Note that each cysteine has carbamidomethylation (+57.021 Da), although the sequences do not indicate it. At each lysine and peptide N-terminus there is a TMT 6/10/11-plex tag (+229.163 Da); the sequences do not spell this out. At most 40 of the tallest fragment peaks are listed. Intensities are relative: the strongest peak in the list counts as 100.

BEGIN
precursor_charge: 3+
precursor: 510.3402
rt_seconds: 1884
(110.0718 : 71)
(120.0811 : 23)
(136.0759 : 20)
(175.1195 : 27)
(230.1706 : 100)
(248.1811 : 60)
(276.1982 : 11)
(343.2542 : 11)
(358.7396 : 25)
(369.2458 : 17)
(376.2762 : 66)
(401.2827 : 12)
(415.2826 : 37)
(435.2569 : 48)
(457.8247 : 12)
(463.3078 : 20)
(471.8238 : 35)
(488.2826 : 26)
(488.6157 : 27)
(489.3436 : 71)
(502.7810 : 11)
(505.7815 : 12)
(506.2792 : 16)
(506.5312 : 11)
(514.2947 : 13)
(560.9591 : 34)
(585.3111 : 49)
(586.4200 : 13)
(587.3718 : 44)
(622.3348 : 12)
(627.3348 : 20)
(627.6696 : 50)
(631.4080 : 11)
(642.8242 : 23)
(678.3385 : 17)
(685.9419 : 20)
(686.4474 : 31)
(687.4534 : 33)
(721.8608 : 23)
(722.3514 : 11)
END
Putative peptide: KELLPNK
Est. probability: 95%
Explained intensity: 28% | Backbone bonds with an ion: 4 of 6 | From protein: Arginine-glutamic acid dipeptide repeats protein (Rere, Q62901) | Position in protein: 419-425 | Neutral mass: 1527.999 Da | Stretches of unproven order: K1-E2, P5-N6
Peak assignments: 230.17 -> intact tag; 358.74 -> b2^2; 376.28 -> y1; 415.28 -> b3^2; 463.31 -> b4-NH3^2; 471.82 -> b4^2; 587.37 -> y3

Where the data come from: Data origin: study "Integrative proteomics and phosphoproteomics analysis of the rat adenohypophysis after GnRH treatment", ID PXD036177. The sample derives from Rattus norvegicus. Recorded for this sample: material: adenohypophysis; multiplexed conditions: negative control and GnRH (gonadorelin) treated. Enzyme used for proteolysis: trypsin. MS instrument: Q Exactive HF | fragmentation: HCD.